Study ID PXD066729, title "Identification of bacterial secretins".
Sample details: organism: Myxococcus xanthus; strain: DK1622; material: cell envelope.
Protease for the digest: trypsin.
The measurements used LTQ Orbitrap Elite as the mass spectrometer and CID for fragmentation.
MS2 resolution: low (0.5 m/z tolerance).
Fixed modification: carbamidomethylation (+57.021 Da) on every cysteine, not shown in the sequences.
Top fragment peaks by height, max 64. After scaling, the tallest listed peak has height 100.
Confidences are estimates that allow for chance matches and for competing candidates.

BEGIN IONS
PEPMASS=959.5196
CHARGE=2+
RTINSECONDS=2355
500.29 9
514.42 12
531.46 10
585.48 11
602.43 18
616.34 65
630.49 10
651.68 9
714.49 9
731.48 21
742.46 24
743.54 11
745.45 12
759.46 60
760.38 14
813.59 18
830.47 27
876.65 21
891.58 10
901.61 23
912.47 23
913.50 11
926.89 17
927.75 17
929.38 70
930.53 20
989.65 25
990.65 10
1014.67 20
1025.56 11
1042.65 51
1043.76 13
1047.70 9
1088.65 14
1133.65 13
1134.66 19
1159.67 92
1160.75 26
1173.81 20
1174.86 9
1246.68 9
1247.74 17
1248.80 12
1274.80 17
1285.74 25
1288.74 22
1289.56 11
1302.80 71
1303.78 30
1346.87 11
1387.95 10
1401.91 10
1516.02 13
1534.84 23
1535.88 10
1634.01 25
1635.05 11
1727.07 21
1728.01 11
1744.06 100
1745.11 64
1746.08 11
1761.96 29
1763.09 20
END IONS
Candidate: RQVFVEAVIMEVNLDR - 0.99
Chemical formula: C84H140N24O25S | Intensity explained: 84% | Bond coverage: 14 of 15 | Protein: General secretion pathway protein D (gspD, Q1D9E0) | Location: 432-447 | Precursor neutral mass: 1917.025 Da
Peak annotations: y5 at 616.34, y6 at 745.45, y7 at 876.65, y8 at 989.65, y9 at 1088.65, y10 at 1159.67, y11 at 1288.74, y12 at 1387.95, y13 at 1534.84, y14 at 1634.01, y15 at 1761.96, b4 at 531.46, b5 at 630.49, b6 at 759.46, b7 at 830.47, b8 at 929.38, b9 at 1042.65, b10 at 1173.81, b11 at 1302.80, b12 at 1401.91, b13 at 1516.02, b15 at 1744.06, y4-NH3 at 500.29, b4-NH3 at 514.42, b6-NH3 at 742.46, b7-NH3 at 813.59, b8-NH3 at 912.47, b9-NH3 at 1025.56, b11-NH3 at 1285.74, b15-NH3 at 1727.07, a5 at 602.43, a6 at 731.48, b6-NH3 13C at 743.54, b6 13C at 760.38, b8-NH3 13C at 913.50, b8 13C at 930.53, y8 13C at 990.65, b9 13C at 1043.76, y10 13C at 1160.75, b10 13C at 1174.86, y11 13C at 1289.56, b11 13C at 1303.78, y13 13C at 1535.88, y14 13C at 1635.05, b15-NH3 13C at 1728.01, b15 13C at 1745.11, y15 13C at 1763.09